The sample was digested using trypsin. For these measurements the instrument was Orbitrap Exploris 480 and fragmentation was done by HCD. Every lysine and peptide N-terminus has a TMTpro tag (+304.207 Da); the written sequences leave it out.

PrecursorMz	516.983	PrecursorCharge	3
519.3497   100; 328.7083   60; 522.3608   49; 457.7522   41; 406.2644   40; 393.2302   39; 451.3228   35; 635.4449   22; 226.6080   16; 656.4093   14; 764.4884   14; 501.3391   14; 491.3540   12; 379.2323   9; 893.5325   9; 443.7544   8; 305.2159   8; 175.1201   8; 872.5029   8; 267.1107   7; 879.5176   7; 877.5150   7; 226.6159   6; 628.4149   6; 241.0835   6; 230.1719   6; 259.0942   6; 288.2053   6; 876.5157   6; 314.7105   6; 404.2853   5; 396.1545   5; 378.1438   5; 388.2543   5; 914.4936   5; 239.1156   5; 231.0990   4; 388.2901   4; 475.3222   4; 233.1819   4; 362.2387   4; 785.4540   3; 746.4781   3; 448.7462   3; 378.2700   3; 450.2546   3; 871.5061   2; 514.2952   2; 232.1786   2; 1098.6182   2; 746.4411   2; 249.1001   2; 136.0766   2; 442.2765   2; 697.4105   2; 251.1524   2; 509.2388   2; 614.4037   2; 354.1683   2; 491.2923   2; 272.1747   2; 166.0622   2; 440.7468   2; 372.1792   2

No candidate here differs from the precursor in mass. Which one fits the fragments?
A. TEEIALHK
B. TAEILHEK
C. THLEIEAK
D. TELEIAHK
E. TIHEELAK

E, TIHEELAK. The matched b and y ions number 3 for A, 3 for B, 11 for C, 3 for D and 15 for E.

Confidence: 99%
Ion assignments: int EE-28 231.10; int HE-28 239.12; int EE-18 241.08; int HE-18 249.10; int IH 251.15; int EE 259.09; int HE 267.11; tag ion 305.22; b3(2+) 328.71; int EEL-18 354.17; int EEL 372.18; int HEE-18 378.14; a1 378.27; b4(2+) 393.23; int HEE 396.15; b1 406.26; b5-18(2+) 448.75; y1 451.32; b5(2+) 457.75; a2 491.35; b2-18 501.34; int IHEE 509.24; b6(2+) 514.30; b2 519.35; y2 522.36; a3 628.41; y3 635.44; b3 656.41; y4-18 746.48; y4 764.49; b4 785.45; y5 893.53; b5 914.49; b7 1098.62